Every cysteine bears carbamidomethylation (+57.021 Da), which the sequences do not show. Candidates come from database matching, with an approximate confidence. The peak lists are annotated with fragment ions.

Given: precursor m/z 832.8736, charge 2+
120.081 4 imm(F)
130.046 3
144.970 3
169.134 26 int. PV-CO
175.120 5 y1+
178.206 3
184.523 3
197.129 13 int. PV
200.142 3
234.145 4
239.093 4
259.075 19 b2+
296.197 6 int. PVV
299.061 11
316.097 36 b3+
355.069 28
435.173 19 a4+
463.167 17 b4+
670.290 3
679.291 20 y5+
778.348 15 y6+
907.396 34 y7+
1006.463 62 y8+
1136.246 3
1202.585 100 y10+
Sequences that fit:
1. [Gln->pyro-Glu]-QM[Oxidation]GFPVVEVCSEQR 99%
Monoisotopic mass: 1663.7334 Da; Protein: Aminopeptidase (LOC113501529, A0A7E5WDK4); Position in protein: 539-552; Observed mass: 1663.733 Da

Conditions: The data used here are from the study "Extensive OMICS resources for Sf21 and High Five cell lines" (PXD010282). The study covers Spodoptera frugiperda and Trichoplusia ni. Sample conditions: strain: High Five; material: cells; extract: tryptic peptides, high pH reversed-phase prefractionated; method: MaxQuant Andromeda peak list, HCD FTMS. Enzymatic digestion was performed using trypsin. Where isotope peaks gave a fragment's charge, it was converted to its singly charged m/z.